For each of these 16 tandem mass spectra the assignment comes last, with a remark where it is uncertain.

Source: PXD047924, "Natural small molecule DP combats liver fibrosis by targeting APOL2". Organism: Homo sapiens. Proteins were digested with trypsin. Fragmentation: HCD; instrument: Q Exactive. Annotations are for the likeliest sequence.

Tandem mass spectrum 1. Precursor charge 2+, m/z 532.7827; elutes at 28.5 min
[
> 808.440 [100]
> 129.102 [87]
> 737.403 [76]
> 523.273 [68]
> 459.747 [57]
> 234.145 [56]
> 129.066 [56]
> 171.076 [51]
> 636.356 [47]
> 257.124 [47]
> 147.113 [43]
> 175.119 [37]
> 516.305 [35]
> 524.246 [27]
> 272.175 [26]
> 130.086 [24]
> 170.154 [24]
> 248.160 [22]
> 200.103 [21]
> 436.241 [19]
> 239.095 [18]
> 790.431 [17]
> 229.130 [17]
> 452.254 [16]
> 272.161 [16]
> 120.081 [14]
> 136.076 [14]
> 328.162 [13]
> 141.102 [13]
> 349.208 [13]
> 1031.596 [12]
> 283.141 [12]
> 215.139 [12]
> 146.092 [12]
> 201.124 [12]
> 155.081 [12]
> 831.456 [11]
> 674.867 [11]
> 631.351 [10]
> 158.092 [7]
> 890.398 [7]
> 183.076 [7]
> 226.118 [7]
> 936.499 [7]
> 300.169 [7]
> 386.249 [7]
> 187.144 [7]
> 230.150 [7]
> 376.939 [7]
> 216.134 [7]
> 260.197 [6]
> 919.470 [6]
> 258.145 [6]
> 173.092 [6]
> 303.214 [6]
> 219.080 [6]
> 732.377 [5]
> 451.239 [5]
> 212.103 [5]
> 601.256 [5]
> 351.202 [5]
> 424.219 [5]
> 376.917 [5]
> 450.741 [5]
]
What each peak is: 808.440 [y8], 129.102 [y1-H2O], 737.403 [y7], 523.273 [y5], 459.747 [y9-H2O 2+], 129.066 [b2], 636.356 [y6], 257.124 [b3], 147.113 [y1], 130.086 [y1-NH3], 248.160 [y2], 200.103 [int. AQ], 436.241 [y4], 790.431 [y8-H2O], 229.130 [a3], 328.162 [b4], 349.208 [y3], 215.139 [int. TL], 201.124 [int. LS], 155.081 [int. AT-H2O], 936.499 [y9], 300.169 [a4], 187.144 [int. TL-CO], 230.150 [y2-H2O], 919.470 [y9-NH3], 173.092 [int. AT]
Sequence: GAQATLSSTTK (99%)
Mass error: -0.1 ppm
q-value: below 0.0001
Protein match: Protein flightless-1 homolog (FLII, Q13045)
Residues: 661-671
Measured neutral mass: 1063.551 Da

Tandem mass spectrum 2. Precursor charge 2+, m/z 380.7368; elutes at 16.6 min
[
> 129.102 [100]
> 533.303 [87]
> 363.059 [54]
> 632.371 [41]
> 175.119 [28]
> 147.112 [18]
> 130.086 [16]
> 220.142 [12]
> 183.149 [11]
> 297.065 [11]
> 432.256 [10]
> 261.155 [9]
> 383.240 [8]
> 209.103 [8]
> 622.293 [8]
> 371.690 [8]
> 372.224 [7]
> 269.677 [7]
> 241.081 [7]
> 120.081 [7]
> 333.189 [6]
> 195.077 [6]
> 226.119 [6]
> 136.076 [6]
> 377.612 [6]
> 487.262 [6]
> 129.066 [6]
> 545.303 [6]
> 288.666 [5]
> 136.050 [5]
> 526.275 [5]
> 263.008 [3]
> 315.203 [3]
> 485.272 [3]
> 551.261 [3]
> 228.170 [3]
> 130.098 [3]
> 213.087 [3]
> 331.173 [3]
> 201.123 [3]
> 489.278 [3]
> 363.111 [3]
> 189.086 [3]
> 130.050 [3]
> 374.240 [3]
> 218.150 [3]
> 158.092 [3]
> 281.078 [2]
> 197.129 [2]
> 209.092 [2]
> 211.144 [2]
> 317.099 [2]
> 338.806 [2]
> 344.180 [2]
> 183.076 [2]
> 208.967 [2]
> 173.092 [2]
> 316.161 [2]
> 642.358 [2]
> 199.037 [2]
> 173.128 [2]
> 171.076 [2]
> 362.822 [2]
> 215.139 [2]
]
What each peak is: 533.303 [y5], 632.371 [y6], 175.119 [y1], 432.256 [y4], 372.224 [precursor-NH3 2+], 333.189 [y3], 228.170 [b2], 158.092 [y1-NH3], 211.144 [b2-NH3], 316.161 [y3-NH3]
Sequence: KVTVSAR (99%)
Mass error: -1.6 ppm
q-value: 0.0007
Protein match: Condensin complex subunit 3 (NCAPG, Q9BPX3)
Residues: 955-961
Measured neutral mass: 759.459 Da

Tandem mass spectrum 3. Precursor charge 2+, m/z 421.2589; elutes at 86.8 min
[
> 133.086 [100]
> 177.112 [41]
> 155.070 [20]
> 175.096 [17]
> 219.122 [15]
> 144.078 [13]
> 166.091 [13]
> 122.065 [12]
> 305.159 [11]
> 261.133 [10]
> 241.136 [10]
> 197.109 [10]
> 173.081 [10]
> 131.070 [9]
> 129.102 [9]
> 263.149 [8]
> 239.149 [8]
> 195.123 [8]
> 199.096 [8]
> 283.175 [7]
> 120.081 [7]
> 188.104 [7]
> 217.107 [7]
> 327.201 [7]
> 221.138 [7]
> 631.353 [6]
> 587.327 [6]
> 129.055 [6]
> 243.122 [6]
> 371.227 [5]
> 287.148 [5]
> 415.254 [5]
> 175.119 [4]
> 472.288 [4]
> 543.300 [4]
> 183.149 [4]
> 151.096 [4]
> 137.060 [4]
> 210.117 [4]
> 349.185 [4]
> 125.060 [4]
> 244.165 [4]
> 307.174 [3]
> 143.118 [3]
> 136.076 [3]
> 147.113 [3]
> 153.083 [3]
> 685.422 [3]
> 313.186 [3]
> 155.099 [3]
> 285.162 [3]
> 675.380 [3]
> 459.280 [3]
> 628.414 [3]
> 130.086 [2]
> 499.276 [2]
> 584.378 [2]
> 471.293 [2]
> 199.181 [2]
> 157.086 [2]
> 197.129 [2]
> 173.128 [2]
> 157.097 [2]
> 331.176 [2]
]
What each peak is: 129.102 [y1-H2O], 371.227 [b3], 147.113 [y1], 130.086 [y1-NH3], 584.378 [y5], 471.293 [y4]
Sequence: KELLPNK (50%)
Measured neutral mass: 840.503 Da

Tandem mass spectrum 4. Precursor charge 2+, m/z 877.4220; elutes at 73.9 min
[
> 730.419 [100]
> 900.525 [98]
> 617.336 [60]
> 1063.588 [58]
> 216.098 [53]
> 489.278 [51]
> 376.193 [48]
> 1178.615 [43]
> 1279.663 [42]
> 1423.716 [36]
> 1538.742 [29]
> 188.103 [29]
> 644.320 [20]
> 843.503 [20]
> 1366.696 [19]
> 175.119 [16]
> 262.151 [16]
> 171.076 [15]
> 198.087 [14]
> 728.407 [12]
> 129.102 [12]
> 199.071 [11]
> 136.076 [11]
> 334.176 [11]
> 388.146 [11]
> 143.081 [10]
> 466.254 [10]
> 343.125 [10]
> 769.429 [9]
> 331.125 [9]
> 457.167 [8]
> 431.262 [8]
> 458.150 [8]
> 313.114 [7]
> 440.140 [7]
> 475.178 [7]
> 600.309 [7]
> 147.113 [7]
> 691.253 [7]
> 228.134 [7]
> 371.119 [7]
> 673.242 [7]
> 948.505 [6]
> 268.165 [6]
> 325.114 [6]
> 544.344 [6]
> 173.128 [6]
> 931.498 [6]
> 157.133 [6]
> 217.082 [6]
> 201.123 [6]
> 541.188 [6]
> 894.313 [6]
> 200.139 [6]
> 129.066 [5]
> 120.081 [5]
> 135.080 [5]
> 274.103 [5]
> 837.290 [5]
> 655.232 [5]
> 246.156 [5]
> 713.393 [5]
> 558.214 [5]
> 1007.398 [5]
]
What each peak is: 730.419 [y6], 900.525 [y8], 617.336 [y5], 1063.588 [y9], 216.098 [b2], 489.278 [y4], 376.193 [y3], 1178.615 [y10], 1279.663 [y11], 1423.716 [y13], 1538.742 [y14], 188.103 [a2], 843.503 [y7], 1366.696 [y12], 175.119 [y1], 262.151 [y2], 198.087 [b2-H2O], 199.071 [b2-NH3], 136.076 [immonium Y], 334.176 [int. YGI], 388.146 [b4], 331.125 [b3], 457.167 [b5-H2O], 458.150 [b5-NH3], 313.114 [b3-H2O], 475.178 [b5], 600.309 [y5-NH3], 691.253 [b7], 228.134 [int. IN], 371.119 [b4-NH3], 673.242 [b7-H2O], 217.082 [int. TD], 894.313 [b9-NH3], 200.139 [int. IN-CO], 274.103 [int. TDG], 837.290 [b8-NH3], 713.393 [y6-NH3], 558.214 [b6-H2O], 1007.398 [b10-NH3]
Sequence: NTDGSTDYGILQINSR (99%)
Mass error: +0.9 ppm
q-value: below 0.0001
Protein match: Lysozyme C (LYZ, P00698)
Residues: 64-79
Measured neutral mass: 1752.829 Da

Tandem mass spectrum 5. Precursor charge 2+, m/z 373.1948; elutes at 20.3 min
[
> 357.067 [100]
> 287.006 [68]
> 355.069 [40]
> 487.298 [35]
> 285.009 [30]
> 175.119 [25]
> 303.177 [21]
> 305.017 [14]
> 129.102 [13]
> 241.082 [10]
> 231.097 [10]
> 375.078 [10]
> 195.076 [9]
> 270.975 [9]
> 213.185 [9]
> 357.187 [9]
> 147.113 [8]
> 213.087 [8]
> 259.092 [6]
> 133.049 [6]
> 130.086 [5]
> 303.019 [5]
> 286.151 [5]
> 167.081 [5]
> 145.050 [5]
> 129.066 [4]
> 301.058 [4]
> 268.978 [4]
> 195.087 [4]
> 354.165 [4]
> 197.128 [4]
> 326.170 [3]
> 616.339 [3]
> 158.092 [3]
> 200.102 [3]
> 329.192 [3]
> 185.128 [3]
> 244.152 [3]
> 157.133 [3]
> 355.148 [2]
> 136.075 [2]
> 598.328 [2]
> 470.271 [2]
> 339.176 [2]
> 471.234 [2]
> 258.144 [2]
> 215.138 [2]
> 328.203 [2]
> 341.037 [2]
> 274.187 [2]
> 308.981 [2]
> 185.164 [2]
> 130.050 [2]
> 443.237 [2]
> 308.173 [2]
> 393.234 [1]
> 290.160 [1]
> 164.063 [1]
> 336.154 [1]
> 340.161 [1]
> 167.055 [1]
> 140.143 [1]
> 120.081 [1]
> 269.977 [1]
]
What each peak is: 487.298 [y5], 175.119 [y1], 303.177 [y3], 241.082 [b2-H2O], 231.097 [a2], 259.092 [b2], 286.151 [y3-NH3], 616.339 [y6], 158.092 [y1-NH3], 244.152 [y5 2+], 598.328 [y6-H2O], 470.271 [y5-NH3]
Sequence: EEALAGR (90%)
Mass error: -2.1 ppm
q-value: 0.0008
Protein match: Centrosomal protein CCDC61 (CCDC61, Q9Y6R9)
Residues: 204-210
Measured neutral mass: 744.375 Da

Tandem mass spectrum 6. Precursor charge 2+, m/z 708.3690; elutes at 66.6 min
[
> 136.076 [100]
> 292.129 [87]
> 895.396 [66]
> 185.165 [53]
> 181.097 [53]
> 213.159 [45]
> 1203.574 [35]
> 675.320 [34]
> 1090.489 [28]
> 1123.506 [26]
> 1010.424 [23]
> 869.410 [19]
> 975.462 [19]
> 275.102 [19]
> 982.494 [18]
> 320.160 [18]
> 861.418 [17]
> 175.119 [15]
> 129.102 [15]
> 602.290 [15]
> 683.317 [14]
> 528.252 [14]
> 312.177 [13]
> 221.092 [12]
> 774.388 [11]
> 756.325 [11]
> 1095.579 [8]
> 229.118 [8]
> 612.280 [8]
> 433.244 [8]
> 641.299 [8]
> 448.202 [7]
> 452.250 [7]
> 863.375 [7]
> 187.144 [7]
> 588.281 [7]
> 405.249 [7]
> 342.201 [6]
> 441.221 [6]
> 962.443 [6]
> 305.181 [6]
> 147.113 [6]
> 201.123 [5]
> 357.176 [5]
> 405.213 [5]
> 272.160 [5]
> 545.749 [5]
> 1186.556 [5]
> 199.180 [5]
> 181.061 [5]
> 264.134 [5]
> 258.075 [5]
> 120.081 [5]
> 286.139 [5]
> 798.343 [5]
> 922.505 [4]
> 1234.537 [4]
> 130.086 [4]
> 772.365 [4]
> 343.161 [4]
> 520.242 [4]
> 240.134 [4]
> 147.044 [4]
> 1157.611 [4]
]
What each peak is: 185.165 [a2], 213.159 [b2], 1203.574 [y10], 675.320 [y5], 1090.489 [y9], 975.462 [y8], 861.418 [y7], 175.119 [y1], 602.290 [y10 2+], 528.252 [y4], 312.177 [y2], 774.388 [y6], 441.221 [y3], 545.749 [y9 2+], 1186.556 [y10-NH3], 120.081 [immonium F], 343.161 [int. LDN]
Sequence: IVLDNSVFSEHR (99%)
Mass error: +2.1 ppm
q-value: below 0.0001
Measured neutral mass: 1414.723 Da

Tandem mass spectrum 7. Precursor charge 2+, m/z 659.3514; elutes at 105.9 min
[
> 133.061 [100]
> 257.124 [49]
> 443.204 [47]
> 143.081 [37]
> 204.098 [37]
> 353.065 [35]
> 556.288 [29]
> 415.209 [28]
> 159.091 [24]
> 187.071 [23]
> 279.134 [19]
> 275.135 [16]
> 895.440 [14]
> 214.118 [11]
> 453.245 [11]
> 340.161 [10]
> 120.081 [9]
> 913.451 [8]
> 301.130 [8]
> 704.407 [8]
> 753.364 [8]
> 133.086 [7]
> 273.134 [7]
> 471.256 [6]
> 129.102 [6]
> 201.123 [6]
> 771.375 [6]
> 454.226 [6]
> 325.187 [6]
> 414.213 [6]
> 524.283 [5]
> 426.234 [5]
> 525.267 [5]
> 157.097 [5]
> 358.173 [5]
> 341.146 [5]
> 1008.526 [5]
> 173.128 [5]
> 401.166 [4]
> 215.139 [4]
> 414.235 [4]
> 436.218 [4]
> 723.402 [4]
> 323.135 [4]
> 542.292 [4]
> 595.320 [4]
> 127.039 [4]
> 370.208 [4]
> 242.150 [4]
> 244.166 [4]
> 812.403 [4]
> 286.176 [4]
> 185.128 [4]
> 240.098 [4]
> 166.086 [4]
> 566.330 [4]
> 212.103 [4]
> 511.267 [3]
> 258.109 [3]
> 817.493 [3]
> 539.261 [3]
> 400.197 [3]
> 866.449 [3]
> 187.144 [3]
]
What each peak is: no ion series assigned
Sequence: unidentified
Measured neutral mass: 1316.688 Da

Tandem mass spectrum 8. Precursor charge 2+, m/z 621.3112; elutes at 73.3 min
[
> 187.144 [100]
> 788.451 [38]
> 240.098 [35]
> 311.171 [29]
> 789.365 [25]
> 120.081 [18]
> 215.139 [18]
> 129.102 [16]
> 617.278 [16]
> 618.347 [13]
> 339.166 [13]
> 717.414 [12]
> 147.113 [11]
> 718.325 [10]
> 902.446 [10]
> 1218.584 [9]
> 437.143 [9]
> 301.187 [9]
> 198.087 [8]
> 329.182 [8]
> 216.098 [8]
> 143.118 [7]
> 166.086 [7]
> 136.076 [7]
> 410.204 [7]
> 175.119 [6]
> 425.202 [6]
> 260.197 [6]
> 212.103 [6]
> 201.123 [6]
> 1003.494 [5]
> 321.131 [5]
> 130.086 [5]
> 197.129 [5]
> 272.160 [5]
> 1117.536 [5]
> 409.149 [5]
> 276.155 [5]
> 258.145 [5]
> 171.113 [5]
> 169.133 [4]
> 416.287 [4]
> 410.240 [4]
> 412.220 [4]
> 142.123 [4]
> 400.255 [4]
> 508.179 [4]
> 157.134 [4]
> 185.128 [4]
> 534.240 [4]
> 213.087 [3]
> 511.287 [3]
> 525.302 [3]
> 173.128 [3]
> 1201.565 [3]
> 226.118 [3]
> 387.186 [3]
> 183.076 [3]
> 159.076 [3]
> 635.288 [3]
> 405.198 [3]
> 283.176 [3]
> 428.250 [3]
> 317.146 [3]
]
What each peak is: no ion series assigned
Sequence: unidentified
Measured neutral mass: 1240.608 Da

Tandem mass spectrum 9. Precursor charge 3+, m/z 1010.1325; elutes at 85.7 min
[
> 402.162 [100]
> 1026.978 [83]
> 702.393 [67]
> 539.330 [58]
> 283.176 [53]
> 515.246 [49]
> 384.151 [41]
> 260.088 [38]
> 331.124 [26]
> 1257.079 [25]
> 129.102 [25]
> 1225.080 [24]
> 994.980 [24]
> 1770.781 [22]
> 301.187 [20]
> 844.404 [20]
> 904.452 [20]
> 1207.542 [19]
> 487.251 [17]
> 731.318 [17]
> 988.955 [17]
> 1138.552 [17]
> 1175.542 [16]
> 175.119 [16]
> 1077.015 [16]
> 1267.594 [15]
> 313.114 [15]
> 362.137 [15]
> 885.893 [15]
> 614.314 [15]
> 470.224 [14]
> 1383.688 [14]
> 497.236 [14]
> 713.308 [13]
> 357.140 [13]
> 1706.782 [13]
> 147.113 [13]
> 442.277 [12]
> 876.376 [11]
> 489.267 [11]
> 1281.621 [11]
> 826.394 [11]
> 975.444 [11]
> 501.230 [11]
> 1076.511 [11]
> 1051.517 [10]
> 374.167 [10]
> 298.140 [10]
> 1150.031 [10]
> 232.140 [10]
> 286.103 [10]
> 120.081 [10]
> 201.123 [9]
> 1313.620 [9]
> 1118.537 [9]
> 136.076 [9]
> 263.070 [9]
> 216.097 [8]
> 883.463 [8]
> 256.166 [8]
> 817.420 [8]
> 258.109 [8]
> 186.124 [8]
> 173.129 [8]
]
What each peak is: no ion series assigned
Sequence: unassigned
Measured neutral mass: 3027.376 Da

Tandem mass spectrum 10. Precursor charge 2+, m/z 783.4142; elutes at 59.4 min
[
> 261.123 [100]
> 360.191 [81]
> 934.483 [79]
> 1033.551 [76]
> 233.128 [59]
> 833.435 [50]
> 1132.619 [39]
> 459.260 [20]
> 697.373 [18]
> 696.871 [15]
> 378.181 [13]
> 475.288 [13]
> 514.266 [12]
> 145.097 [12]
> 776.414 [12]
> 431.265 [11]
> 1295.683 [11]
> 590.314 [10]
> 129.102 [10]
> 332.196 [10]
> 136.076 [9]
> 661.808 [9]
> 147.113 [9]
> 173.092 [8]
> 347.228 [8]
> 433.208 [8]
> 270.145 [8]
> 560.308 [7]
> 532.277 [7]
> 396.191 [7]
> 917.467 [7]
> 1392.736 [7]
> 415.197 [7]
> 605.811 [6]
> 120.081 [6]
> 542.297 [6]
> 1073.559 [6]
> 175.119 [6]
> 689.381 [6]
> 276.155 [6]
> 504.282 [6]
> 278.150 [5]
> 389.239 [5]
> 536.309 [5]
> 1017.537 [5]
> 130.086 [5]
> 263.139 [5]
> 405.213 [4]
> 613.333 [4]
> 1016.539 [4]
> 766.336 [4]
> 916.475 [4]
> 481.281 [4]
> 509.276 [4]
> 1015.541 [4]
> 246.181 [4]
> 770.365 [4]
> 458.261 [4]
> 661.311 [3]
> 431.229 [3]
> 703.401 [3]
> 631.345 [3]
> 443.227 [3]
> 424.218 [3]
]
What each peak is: 261.123 [int. PY], 360.191 [int. PYV], 934.483 [y9], 1033.551 [y10], 233.128 [int. PY-CO], 833.435 [y8], 1132.619 [y11], 459.260 [int. PYVV], 697.373 [y13 2+ isotope], 696.871 [y13 2+], 475.288 [y4], 514.266 [b5-H2O], 145.097 [a2], 776.414 [y7], 1295.683 [y12], 590.314 [y5], 129.102 [y1-H2O], 136.076 [immonium Y], 147.113 [y1], 173.092 [b2], 347.228 [y3], 433.208 [b4], 270.145 [b3], 560.308 [int. PYVVT], 532.277 [b5], 1392.736 [y13], 415.197 [b4-H2O], 689.381 [y6], 504.282 [a5], 1017.537 [y10-H2O 2nd isotope], 130.086 [y1-NH3], 263.139 [int. YV], 405.213 [a4], 613.333 [b6-H2O], 1016.539 [y10-H2O isotope], 916.475 [y9-H2O], 1015.541 [y10-H2O], 246.181 [y2], 458.261 [y4-NH3], 431.229 [int. APYV], 631.345 [b6]
Sequence: TAPYVVTGSVDQTVK via the M+1 peak (90%)
Measured neutral mass: 1564.814 Da (M+1 peak)

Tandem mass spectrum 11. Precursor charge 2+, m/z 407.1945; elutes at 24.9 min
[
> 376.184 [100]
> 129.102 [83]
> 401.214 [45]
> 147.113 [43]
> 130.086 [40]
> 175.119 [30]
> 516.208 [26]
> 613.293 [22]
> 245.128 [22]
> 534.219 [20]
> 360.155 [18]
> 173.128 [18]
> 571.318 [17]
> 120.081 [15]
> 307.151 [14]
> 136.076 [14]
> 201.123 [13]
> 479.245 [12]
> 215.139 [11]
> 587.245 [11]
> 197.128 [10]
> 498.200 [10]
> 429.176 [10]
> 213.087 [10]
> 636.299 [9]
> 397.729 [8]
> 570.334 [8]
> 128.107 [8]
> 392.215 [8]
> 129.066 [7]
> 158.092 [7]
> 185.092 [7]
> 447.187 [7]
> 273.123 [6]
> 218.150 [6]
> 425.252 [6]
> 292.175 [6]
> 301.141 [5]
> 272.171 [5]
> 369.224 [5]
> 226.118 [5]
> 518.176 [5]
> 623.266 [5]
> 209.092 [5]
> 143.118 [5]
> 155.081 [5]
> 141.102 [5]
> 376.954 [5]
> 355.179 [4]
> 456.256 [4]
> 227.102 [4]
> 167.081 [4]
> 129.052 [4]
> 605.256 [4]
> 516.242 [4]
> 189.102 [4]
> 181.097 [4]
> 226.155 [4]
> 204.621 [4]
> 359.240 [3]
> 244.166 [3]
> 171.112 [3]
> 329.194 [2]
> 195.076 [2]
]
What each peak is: 175.119 [y1], 158.092 [y1-NH3], 272.171 [y2], 369.224 [y3], 456.256 [y4]
Sequence: ENNSPPR (55%)
Measured neutral mass: 812.374 Da

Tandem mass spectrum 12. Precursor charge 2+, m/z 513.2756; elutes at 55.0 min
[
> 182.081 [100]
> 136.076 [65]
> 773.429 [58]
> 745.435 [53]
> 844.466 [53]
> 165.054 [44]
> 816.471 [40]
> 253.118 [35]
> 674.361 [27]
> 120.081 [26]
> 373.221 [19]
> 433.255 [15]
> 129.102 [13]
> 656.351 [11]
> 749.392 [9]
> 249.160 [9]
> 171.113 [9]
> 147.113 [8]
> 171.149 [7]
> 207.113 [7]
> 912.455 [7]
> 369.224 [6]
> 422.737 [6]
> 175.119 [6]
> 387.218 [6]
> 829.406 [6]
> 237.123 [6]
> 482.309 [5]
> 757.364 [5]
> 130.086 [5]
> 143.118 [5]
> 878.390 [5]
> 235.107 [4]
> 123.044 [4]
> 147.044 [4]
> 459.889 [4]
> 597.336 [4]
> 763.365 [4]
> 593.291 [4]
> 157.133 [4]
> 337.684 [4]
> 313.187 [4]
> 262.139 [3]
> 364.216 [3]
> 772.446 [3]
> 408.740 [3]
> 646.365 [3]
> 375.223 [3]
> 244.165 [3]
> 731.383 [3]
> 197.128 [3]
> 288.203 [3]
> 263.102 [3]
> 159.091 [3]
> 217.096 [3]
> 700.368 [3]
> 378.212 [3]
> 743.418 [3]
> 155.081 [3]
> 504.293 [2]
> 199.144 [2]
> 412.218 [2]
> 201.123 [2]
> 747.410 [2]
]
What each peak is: no ion series assigned
Sequence: none found
Measured neutral mass: 1024.537 Da

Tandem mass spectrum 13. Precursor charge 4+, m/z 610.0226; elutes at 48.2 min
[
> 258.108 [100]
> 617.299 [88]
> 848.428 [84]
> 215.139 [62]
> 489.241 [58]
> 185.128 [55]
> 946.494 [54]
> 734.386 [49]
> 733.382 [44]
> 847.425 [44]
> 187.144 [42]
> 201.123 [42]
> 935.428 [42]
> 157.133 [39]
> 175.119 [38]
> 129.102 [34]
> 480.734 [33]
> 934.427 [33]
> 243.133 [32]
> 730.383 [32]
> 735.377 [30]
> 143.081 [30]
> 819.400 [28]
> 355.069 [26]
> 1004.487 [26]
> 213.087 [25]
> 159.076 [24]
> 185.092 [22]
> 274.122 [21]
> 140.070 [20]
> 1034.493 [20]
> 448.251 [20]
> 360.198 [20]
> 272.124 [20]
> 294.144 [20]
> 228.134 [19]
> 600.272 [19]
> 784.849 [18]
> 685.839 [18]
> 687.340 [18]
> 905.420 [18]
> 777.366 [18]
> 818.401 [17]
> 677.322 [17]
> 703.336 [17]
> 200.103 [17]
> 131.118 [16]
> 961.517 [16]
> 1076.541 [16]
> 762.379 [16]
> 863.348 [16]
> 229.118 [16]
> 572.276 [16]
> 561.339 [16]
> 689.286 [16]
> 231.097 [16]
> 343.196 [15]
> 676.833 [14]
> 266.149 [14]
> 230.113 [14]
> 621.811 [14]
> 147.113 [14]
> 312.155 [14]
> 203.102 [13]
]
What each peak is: no ion series assigned
Sequence: none found
Measured neutral mass: 2436.061 Da

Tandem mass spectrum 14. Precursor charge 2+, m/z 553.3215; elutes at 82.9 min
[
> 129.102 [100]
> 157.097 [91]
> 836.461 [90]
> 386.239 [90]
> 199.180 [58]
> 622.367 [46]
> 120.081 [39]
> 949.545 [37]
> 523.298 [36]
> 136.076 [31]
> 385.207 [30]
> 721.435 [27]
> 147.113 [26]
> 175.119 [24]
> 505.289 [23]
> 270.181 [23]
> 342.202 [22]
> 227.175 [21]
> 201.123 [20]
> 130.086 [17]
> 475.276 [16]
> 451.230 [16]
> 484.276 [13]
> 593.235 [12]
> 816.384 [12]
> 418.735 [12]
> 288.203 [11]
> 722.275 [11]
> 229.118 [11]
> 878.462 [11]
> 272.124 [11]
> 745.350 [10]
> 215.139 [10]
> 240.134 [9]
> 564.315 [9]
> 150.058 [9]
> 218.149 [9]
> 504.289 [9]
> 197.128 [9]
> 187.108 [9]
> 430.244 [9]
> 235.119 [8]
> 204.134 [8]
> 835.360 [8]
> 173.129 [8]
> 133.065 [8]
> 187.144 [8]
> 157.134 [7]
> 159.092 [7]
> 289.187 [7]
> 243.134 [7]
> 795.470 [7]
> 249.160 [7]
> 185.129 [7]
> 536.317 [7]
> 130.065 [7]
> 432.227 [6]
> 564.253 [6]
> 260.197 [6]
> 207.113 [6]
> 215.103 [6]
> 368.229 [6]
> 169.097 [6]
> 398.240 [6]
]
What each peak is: no ion series assigned
Sequence: not identified
Measured neutral mass: 1104.628 Da

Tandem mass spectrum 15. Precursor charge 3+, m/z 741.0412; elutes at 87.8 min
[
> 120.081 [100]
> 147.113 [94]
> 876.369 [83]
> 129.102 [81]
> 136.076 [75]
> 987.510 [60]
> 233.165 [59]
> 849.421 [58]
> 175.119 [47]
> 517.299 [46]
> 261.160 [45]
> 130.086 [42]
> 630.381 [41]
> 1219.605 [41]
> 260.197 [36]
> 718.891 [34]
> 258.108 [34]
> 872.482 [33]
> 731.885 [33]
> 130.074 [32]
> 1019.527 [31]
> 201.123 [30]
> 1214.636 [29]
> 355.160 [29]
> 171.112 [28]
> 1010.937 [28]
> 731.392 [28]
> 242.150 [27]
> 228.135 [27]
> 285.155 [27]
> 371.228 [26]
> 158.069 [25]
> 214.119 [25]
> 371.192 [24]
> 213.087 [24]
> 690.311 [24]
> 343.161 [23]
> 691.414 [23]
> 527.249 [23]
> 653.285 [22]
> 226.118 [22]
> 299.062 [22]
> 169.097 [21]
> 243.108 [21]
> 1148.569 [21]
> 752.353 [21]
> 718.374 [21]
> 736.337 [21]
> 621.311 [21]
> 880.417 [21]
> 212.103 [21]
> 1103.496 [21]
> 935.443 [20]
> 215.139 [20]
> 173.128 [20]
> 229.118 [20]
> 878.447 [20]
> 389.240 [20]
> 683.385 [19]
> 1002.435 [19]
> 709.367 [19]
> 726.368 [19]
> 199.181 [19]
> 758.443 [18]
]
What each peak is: no ion series assigned
Sequence: no reliable match
Measured neutral mass: 2220.102 Da

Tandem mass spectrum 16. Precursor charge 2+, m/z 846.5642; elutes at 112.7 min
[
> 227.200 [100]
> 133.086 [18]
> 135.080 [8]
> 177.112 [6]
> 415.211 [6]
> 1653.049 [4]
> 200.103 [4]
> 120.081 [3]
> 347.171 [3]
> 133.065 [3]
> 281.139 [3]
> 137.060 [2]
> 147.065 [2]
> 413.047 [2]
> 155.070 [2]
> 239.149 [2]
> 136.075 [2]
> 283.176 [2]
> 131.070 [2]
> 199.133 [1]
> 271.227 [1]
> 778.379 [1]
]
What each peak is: no ion series assigned
Sequence: no peptide assigned
Measured neutral mass: 1691.114 Da